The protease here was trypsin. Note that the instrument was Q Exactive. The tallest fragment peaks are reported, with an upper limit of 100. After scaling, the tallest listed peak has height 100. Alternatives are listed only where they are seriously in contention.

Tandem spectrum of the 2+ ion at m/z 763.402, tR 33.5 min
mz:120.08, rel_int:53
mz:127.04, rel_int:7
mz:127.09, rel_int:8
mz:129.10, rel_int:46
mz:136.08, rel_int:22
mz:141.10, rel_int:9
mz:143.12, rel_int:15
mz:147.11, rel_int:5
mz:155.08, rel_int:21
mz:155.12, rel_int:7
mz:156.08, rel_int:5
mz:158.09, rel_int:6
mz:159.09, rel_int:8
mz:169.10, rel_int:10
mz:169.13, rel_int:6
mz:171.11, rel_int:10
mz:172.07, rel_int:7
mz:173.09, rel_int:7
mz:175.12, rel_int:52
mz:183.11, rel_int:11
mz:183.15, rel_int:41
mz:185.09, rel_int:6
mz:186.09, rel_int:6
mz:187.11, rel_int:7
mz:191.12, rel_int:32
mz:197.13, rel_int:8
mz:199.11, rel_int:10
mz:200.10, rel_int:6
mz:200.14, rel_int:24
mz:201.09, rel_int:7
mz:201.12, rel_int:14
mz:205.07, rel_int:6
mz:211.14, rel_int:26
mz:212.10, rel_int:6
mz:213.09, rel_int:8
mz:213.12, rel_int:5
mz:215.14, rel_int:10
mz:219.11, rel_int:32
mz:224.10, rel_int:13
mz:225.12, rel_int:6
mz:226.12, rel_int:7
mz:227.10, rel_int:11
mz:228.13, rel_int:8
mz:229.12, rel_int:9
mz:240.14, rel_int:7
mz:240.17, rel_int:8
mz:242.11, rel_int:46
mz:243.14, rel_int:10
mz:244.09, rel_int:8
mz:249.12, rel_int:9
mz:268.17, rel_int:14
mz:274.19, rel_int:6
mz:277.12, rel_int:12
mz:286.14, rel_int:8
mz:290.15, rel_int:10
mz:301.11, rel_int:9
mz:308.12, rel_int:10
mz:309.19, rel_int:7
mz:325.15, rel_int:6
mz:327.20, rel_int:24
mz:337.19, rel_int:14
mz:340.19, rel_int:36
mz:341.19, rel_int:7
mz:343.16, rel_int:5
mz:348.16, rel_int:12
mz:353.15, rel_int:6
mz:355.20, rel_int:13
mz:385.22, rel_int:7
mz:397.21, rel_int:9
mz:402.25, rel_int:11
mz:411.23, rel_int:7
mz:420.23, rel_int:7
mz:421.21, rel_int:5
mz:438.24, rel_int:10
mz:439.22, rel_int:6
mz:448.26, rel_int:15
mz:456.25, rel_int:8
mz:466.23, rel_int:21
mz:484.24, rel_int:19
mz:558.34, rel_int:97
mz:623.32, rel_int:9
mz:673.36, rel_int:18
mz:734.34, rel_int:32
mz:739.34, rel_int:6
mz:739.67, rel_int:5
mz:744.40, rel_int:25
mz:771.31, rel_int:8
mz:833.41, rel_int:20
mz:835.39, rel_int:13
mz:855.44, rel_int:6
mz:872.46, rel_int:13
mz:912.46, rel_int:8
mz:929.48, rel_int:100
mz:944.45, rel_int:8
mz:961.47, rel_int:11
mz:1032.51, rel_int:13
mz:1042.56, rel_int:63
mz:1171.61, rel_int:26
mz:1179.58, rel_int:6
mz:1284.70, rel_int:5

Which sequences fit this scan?
* SGPLEIGQADGVQVR	high, 99%

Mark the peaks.
y1-NH3 158.09, y1 175.12, b3-H2O 224.10, b3 242.11, int ADG 244.09, int GPL 268.17, y2 274.19, a4 327.20, b4-H2O 337.19, int PLE 340.19, int ADGV 343.16, b4 355.20, y3-NH3 385.22, int GPLE 397.21, y3 402.25, a5 456.25, b5-H2O 466.23, b5 484.24, y5 558.34, y6 673.36, y7 744.40, y8-NH3 855.44, y8 872.46, y9-NH3 912.46, y9 929.48, y10 1042.56, y11 1171.61, y12 1284.70